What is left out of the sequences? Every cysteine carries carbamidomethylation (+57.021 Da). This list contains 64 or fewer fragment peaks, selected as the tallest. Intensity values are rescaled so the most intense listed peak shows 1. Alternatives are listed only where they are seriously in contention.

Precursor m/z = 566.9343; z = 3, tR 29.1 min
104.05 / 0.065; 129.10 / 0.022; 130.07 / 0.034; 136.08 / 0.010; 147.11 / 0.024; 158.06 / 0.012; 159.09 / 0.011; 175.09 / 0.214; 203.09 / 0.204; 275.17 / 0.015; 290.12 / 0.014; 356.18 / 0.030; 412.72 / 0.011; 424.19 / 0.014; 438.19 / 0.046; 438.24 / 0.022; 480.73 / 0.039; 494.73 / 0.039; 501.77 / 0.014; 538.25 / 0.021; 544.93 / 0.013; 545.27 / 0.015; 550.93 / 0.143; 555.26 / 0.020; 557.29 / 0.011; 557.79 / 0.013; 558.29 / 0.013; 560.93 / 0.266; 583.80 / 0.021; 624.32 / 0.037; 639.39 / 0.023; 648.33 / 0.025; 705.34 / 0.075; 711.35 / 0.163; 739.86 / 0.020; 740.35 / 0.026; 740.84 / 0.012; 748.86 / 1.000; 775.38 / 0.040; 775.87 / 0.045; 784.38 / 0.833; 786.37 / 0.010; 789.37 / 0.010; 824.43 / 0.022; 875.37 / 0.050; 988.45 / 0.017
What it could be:
1. MASNERDAISWYQK	very strong, 99%
Modified residues: none
Formula: C73H111N21O24S
Calculated mass: 1697.7832 Da
Precursor mass error: -1.2 ppm
Cleavages seen: 11 of 13
Measured neutral mass: 1697.781 Da
Ion assignments: {"imm. M": 104.05, "y1-H2O": 129.10, "imm. Y": 136.08, "y1": 147.11, "imm. W": 159.09, "a2": 175.09, "b2": 203.09, "y2": 275.17, "b3": 290.12, "y5^2": 356.18, "y6^2": 412.72, "b8^2": 438.19, "y3": 438.24, "b9^2": 494.73, "b10^2": 538.25, "precursor-H2O^3": 560.93, "y9^2": 583.80, "y4": 624.32, "y10^2": 648.33, "y11^2": 705.34, "y5": 711.35, "y12-H2O^2": 739.86, "y12-NH3^2": 740.35, "y12^2": 748.86, "y13-H2O^2": 775.38, "y13-NH3^2": 775.87, "y13^2": 784.38, "y6": 824.43, "b8": 875.37, "b9": 988.45}

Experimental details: The sample: run type: standard. Note that fragmentation was by HCD. Material: synthetic peptides.